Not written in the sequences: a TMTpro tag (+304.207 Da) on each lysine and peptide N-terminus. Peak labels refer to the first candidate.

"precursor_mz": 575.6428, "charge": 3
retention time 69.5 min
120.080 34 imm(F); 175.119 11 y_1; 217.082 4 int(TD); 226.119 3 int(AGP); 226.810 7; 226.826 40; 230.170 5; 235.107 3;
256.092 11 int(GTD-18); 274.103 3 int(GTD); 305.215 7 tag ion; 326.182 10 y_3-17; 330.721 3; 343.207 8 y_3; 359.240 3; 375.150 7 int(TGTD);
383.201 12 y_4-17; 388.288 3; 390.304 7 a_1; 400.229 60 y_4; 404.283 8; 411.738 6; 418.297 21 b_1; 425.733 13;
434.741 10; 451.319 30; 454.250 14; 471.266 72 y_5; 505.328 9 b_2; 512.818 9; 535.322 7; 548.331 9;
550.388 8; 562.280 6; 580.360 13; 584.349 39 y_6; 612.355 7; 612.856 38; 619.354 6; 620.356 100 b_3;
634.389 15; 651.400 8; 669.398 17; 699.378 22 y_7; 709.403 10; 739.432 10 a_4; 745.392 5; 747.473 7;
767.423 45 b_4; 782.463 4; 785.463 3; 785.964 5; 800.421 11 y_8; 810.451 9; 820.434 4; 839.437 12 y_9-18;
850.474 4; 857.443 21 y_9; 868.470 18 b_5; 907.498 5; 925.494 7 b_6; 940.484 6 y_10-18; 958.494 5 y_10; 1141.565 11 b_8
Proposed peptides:
* LSDFTGTDLAGPAR, probability 99%
Elemental formula: C69[13C]7H122N18[15N]2O25 | Monoisotopic mass: 1723.9066 Da | Precursor mass error: +0.0 ppm | Matched intensity: 63% | Cleavages seen: 12 of 13 | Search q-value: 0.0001 | Source protein: Putative membrane protein (Bd2150, Q6ML68) | Position in protein: 119-132 | Observed mass: 1723.907 Da | Order not shown by the fragments: P12-A13

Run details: The sample under study is from Bdellovibrio bacteriovorus HD100. Proteolysis: trypsin. What were the spectra measured on? Orbitrap Fusion Lumos.